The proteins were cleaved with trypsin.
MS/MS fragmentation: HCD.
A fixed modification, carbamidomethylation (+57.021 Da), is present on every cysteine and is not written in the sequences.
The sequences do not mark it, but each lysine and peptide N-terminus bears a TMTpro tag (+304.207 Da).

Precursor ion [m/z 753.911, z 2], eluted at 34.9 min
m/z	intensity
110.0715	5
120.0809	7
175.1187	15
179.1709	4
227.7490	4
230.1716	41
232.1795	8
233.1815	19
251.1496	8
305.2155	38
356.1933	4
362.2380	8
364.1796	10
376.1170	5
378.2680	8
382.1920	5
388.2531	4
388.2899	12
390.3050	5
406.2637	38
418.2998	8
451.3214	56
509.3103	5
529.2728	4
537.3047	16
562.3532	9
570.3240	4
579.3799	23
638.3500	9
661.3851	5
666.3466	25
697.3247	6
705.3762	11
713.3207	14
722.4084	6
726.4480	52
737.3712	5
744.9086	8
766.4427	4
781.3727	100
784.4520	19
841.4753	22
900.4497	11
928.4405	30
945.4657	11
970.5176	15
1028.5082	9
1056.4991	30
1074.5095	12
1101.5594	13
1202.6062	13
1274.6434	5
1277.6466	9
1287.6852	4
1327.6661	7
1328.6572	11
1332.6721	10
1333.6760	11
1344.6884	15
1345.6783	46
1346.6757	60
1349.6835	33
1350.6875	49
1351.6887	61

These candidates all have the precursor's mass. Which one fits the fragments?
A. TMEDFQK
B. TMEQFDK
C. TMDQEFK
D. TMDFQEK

A, i.e. TMEDFQK.

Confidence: 99%
Identified fragments: 451.32 y1+, 579.38 y2+, 726.45 y3+, 841.48 y4+, 970.52 y5+, 1101.56 y6+, 406.26 b1+, 537.30 b2+, 666.35 b3+, 781.37 b4+, 928.44 b5+, 1056.50 b6+, 562.35 y2-NH3+, 378.27 a1+, 509.31 a2+, 638.35 a3+, 900.45 a5+, 1028.51 a6+, 744.91 prec-H2O++, 376.12 MED internal, 120.08 Imm-F, 305.22 whole tag